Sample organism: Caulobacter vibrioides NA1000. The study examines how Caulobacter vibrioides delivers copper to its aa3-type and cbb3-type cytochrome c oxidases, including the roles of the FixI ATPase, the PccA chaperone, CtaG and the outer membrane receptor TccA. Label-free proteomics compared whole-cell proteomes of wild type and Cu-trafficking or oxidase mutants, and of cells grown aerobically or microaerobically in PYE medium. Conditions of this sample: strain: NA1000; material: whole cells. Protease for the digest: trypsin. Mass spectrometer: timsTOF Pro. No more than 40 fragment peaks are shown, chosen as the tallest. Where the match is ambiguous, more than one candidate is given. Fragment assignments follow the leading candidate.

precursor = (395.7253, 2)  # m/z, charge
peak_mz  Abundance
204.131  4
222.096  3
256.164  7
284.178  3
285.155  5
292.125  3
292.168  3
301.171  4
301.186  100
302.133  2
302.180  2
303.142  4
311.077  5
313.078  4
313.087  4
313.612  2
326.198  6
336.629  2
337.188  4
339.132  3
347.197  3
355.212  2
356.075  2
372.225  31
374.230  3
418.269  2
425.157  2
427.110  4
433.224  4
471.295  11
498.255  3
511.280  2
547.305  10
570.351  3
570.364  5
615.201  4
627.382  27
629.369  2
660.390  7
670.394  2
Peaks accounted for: y2 +GK = 204.131 | y3 +P = 301.186 | y4 +A = 372.225 | y5 +V = 471.295 | y6 +V = 570.364 | y7 +G = 627.382 | a3 = 292.168 | int GVV = 256.164
Possible peptides:
1) YGVVAPGK (prob. 0.99)
Modifications: none | Mass error: -3.1 ppm | Matched intensity: 62% | Cleavages seen: 6 of 7 | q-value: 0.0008 | From protein: UTP--glucose-1-phosphate uridylyltransferase (CCNA_03752, A0A0H3CCD6) | Protein positions: 179-186 | Organism: Caulobacter vibrioides | Observed mass: 789.436 Da | Stretches of unproven order: G7-K8